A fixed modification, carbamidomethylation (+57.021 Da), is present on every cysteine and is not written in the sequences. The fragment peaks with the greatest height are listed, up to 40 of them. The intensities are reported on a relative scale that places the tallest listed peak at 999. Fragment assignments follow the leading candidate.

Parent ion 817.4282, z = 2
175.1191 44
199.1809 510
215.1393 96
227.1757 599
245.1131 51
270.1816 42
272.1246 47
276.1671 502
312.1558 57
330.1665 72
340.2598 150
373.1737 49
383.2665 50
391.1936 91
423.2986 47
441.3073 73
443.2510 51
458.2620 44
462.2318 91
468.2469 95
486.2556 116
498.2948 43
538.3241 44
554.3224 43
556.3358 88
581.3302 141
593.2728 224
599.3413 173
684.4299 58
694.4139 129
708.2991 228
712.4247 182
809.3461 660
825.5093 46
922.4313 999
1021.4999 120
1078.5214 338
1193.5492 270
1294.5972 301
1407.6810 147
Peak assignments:
| m/z | ion |
|---|---|
| 175.1191 | y1 |
| 199.1809 | a2 |
| 215.1393 | int. LT |
| 227.1757 | b2 |
| 270.1816 | int. GVI |
| 272.1246 | int. DGV |
| 276.1671 | y2 |
| 312.1558 | int. LTD-H2O |
| 330.1665 | int. LTD |
| 340.2598 | b3 |
| 373.1737 | int. TDGV |
| 391.1936 | y3 |
| 423.2986 | b4-H2O |
| 441.3073 | b4 |
| 443.2510 | int. ILTD |
| 462.2318 | y4 |
| 538.3241 | b5-H2O |
| 556.3358 | b5 |
| 593.2728 | y5 |
| 684.4299 | a7 |
| 694.4139 | b7-H2O |
| 708.2991 | y6 |
| 712.4247 | b7 |
| 809.3461 | y7 |
| 825.5093 | b8 |
| 922.4313 | y8 |
| 1021.4999 | y9 |
| 1078.5214 | y10 |
| 1193.5492 | y11 |
| 1294.5972 | y12 |
| 1407.6810 | y13 |
Interpretation: LILTDGVITDMADTR
Estimated probability: 0.99
Modified residues: none | Chemical formula: C69H120N18O25S | Calculated monoisotopic mass: 1632.8393 Da | Matched intensity: 89% | Backbone bonds with an ion: 13 of 14 | Protein: Copine-4 (CPNE4, Q96A23)

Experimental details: The sample comes from Homo sapiens. MS2 fragmentation method: HCD.